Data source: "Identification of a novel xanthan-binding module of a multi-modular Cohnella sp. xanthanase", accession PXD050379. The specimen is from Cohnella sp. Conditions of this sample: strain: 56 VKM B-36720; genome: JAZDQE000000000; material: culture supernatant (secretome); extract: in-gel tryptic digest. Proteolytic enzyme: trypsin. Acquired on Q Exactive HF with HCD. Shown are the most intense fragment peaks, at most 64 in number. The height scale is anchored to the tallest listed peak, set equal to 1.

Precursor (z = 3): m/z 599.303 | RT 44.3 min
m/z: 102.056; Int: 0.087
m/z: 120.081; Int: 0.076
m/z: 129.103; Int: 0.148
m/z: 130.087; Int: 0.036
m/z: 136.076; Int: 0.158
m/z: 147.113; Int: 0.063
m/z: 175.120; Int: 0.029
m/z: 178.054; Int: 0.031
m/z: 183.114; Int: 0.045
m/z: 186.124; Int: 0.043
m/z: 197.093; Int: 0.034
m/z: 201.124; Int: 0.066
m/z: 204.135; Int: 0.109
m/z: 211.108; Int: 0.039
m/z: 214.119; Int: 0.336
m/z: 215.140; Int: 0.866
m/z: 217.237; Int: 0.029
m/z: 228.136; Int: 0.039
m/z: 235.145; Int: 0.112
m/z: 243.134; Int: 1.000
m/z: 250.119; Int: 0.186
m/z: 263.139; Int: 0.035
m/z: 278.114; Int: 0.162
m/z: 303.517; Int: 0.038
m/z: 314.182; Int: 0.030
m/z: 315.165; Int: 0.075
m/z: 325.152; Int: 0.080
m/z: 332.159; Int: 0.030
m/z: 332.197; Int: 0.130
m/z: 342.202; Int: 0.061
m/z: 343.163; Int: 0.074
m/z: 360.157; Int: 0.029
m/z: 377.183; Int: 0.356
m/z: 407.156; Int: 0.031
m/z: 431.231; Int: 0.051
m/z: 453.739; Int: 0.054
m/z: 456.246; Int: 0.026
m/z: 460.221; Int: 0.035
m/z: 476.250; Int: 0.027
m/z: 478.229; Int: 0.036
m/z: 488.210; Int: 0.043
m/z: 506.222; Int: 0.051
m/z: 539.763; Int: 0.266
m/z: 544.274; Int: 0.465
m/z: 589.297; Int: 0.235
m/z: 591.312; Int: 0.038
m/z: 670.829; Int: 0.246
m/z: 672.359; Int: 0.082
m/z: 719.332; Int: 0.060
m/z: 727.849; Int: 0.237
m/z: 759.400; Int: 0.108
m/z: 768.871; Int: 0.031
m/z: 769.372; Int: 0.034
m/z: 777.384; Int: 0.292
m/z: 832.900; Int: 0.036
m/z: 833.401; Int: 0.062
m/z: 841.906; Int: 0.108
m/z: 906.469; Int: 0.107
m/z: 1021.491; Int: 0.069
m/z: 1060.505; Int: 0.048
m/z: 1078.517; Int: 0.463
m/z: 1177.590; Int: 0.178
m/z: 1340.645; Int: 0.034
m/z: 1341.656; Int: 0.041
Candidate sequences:
1) IEVNYVGDFSKPDQGK (prob. 99%)
Formula: C80H122N20O27
Calculated monoisotopic mass: 1794.8788 Da
Cleavages seen: 13 of 15
Residues the ladder does not order: S10-K11, P12-D13
Identified fragments: y1 (147.11), y2 (204.14), y3 (332.20), y5 (544.27), y7 (759.40), y8 (906.47), y8^2 (453.74), y9 (1021.49), y10 (1078.52), y10^2 (539.76), y11 (1177.59), y11^2 (589.30), y12 (1340.65), y12^2 (670.83), y13^2 (727.85), y14^2 (777.38), y15^2 (841.91), b2 (243.13), b3 (342.20), b4 (456.25), y1-H2O (129.10), y1-NH3 (130.09), y2-H2O (186.12), y3-H2O (314.18), y3-NH3 (315.17), y10-H2O (1060.51), y13-NH3^2 (719.33), y14-NH3^2 (768.87), y15-H2O^2 (832.90), a2 (215.14), int(VN) (214.12), int(YV-CO) (235.15), int(NY-CO) (250.12), int(YV) (263.14), int(NY) (278.11), int(EVN-H2O) (325.15), int(EVN) (343.16), int(VNY) (377.18), int(GDFS) (407.16), int(VNYV) (476.25), int(DFSK) (478.23), int(EVNY) (506.22), imm(E) (102.06), imm(F) (120.08), imm(Y) (136.08), y14-NH3^2 isotope (769.37), y15-H2O^2 isotope (833.40), y12 isotope (1341.66)